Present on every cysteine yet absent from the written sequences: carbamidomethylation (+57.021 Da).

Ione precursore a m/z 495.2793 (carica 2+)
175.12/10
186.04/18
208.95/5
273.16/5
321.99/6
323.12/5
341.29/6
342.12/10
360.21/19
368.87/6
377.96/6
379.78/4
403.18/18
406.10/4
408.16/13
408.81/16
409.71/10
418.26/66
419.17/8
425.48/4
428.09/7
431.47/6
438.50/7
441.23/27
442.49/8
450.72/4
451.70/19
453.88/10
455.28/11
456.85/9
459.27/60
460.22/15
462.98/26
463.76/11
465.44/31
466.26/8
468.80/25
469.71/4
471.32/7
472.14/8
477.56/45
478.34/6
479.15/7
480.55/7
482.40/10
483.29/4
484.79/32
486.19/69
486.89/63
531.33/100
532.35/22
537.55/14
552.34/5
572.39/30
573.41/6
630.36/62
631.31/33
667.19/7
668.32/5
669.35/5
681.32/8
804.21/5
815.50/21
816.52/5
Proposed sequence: SSGKVIGADR (0.99)
Modified residues: none
Molecular formula: C40H72N14O15
Intensity explained: 53%
Cleavages seen: 5 of 9
Measured neutral mass: 988.544 Da
Order taken from the database: S2-G3, G7-R10
Fragment matches:
y4: 418.26
y5: 531.33
y6: 630.36
y7^2: 379.78
y9^2: 451.70
b4: 360.21
b5: 459.27
b6: 572.39
y2-NH3: 273.16
b4-H2O: 342.12
b5-H2O: 441.23
b2 or y1: 175.12
y8 or b9: 815.50
p-H2O^2: 486.19
y4 isotope: 419.17
b5 isotope: 460.22
y5 isotope: 532.35
b6 isotope: 573.41
y6 isotope: 631.31

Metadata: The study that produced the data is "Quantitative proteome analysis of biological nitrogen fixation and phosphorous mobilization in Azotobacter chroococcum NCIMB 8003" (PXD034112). The sample: organism: Azotobacter chroococcum; strain: NCIMB 8003; material: cells. Protease: trypsin. MS instrument: Orbitrap Fusion | fragmentation: CID. Expect fragment mass errors of up to 0.5 m/z.